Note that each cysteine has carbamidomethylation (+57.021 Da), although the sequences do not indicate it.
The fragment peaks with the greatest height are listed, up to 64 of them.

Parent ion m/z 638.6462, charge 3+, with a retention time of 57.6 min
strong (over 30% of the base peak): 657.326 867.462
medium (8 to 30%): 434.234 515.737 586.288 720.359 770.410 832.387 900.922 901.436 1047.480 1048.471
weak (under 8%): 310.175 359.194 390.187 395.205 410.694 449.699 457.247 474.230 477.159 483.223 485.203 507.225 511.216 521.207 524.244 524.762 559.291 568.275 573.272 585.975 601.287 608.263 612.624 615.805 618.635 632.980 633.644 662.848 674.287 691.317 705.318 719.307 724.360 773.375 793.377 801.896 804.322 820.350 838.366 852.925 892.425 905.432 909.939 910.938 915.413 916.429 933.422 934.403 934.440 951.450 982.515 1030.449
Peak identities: 310.18: y2 +YK, 457.25: y3 +F, 586.29: y4 +E, 657.33: y5 +A, 770.41: y6 +I, 867.46: y7 +P, 434.23: y7++, 662.85: y11++, 720.36: y12++ +D, 801.90: y13++ +Y, 900.92: y15++ +DT(-h2o), 832.39: b7, 933.42: b8 +T, 1047.48: b9 +N, 524.24: b9++, 568.28: y4-H2O, 793.38: y13-NH3++, 892.43: y15-NH3++, 915.41: b8-H2O, 1030.45: b9-NH3, 515.74: b9-NH3++, 905.43: a8, 632.98: parent-NH3+++, 477.16: internal DT(-h2o)YD, 511.22: internal AEFY
Candidates: {"LDT(-h2o)YDKNTNPIAEFYK": 0.55, "LD(-h2o)TYDKNTNPIAEFYK": 0.30}
The peaks do not settle the modification site.
Source protein: GTP:AMP phosphotransferase, mitochondrial (XAT740_LOCUS14113, A0A814I2B4)
Precursor neutral mass: 1912.917 Da

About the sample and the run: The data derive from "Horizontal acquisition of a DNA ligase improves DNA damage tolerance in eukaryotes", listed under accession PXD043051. Derived from Adineta vaga. The sample: material: whole animal soluble protein extract. Enzyme used for proteolysis: trypsin. The experiment used timsTOF Pro as its mass spectrometer.